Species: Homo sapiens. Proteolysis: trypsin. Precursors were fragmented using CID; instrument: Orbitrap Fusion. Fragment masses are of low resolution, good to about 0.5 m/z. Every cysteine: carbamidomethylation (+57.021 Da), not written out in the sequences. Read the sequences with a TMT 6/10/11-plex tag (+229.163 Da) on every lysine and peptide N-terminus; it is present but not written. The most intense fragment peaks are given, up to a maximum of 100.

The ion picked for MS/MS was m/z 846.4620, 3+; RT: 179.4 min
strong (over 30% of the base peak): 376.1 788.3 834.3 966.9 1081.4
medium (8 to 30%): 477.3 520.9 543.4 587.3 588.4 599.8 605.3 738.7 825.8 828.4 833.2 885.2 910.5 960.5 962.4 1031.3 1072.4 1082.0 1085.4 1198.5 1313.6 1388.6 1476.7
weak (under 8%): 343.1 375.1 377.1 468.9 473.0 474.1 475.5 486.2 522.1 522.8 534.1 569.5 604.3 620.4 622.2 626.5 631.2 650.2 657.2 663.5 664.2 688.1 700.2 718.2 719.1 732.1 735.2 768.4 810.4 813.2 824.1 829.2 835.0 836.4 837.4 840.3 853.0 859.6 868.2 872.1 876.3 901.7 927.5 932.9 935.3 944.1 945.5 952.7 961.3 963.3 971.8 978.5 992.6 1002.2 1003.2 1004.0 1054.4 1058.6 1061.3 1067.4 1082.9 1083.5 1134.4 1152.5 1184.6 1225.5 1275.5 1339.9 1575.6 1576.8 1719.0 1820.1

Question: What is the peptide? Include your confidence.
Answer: LADEINSIIDYVEDIQTK (99%)

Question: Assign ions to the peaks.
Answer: y(1) at 376.1; y(2) at 477.3; y(3) at 605.3; y(5) at 833.2; y(6) at 962.4; b(1) at 343.1; b(6) at 885.2; b(8) at 1085.4; b(8)^2 at 543.4; b(9) at 1198.5; b(9)^2 at 599.8; b(10) at 1313.6; b(11) at 1476.7; b(11)^2 at 738.7; b(12) at 1575.6; b(12)^2 at 788.3; b(13)^2 at 853.0; b(14)^2 at 910.5; b(15)^2 at 966.9; b(16)^2 at 1031.3; b(17)^2 at 1081.4; y(3)-H2O at 587.3; b(17)-H2O^2 at 1072.4; y(1) iso1 at 377.1; y(3)-H2O iso1 at 588.4; y(6) iso1 at 963.3

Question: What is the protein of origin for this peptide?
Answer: Laminin subunit alpha-2 (LAMA2, P24043), residues 1845 to 1862.

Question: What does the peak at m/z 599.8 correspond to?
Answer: The peak at m/z 599.8 is b(9)^2: the first 9 residues (LADEINSII), charge 2+.

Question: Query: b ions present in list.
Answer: b1, b6, b8, b9, b10, b11, b12, b13, b14, b15, b16 and b17.